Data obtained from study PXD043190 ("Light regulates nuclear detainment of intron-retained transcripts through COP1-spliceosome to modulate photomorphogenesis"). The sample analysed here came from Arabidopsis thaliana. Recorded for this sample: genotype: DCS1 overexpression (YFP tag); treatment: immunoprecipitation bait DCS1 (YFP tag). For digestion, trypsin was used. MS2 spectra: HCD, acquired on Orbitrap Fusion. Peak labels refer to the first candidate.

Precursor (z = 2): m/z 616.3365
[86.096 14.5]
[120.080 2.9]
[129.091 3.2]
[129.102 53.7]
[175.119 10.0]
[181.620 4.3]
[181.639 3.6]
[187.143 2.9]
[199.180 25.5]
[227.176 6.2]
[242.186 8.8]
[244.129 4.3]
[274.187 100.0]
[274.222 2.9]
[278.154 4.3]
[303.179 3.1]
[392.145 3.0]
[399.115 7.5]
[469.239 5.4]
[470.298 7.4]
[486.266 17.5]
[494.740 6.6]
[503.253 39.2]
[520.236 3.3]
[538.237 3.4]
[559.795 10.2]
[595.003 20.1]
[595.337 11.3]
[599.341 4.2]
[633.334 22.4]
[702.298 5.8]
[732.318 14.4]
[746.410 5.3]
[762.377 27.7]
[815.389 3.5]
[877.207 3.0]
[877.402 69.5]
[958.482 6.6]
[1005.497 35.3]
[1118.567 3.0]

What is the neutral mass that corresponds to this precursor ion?
A neutral mass of 1230.658 Da follows from (m/z − 1.00728) × 2.

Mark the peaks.
- 175.119: y1
- 274.187: y2
- 486.266: y4
- 633.334: y5
- 762.377: y6
- 877.402: y7
- 1005.497: y8
- 503.253: y8^2
- 559.795: y9^2
- 227.176: b2
- 470.298: b4
- 599.341: b5
- 746.410: b6
- 958.482: b8
- 469.239: y4-NH3
- 494.740: y8-NH3^2
- 199.180: a2
- 242.186: internal-LK
- 244.129: internal-KD
- 392.145: internal-DEF
- 520.236: internal-KDEF
- 86.096: imm L/I
- 120.080: imm F

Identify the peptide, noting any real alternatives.
LLKDEFPDVR
Estimated probability: 0.99